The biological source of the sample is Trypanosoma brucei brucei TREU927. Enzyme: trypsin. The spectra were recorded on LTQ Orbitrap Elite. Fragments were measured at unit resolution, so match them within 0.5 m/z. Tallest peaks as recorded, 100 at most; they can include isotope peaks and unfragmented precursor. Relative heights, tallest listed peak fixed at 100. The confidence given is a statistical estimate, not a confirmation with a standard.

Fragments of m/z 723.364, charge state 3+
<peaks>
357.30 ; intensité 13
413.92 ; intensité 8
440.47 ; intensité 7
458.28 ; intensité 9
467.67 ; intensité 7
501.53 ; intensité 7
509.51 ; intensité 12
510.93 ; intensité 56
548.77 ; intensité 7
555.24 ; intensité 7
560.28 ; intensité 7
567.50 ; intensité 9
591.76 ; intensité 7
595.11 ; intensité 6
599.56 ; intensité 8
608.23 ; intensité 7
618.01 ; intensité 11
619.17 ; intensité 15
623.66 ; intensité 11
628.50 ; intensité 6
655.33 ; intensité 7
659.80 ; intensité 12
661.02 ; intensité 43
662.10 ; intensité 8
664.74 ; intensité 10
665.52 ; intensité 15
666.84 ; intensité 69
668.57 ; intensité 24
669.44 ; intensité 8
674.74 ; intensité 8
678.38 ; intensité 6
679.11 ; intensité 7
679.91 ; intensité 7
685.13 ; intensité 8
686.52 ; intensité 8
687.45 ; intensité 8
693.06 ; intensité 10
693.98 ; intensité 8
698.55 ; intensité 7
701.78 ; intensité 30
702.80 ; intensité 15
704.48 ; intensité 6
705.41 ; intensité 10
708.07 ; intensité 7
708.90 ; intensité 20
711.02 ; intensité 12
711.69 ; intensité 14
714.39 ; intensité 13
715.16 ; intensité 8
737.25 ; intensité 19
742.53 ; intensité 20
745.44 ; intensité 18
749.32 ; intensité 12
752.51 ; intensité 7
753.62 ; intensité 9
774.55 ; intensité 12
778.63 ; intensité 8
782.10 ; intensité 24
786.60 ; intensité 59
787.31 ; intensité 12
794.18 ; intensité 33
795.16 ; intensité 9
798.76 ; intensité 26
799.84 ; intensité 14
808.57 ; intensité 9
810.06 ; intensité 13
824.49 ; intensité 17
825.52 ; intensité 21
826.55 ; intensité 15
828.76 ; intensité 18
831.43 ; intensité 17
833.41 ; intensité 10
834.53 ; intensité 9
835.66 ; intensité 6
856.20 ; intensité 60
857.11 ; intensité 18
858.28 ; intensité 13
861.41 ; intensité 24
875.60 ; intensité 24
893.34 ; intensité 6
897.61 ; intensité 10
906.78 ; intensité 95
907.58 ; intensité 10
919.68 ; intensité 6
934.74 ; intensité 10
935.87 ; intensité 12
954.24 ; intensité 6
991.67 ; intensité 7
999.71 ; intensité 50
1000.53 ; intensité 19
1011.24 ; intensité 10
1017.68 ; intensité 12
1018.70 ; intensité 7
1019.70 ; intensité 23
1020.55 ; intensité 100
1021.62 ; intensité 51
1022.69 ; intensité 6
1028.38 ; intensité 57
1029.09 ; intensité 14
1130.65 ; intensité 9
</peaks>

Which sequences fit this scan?
- LGWTDLFTTIPDM[+15.9949]TYHIK | 99%

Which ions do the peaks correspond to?
b3 = 357.30 | b4 = 458.28 | y8 2+ = 510.93 | b5-H2O = 555.24 | y4 = 560.28 | y9 2+ = 567.50 | y10 2+ = 618.01 | b11 2+ = 623.66 | y16 3+ = 666.84 | y11 2+ = 668.57 | y6 = 808.57 | b7 = 833.41 | y14 2+ = 856.20 | y15 2+ = 906.78 | y16 2+ = 999.71 | y8 = 1020.55 | y8 isotope = 1021.62 | y17 2+ = 1028.38

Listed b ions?
b3, b4, b7 and b11.

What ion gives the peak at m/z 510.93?
You are looking at y8 2+ at m/z 510.93, which corresponds to the last 8 residues (PDMTYHIK), charge 2+.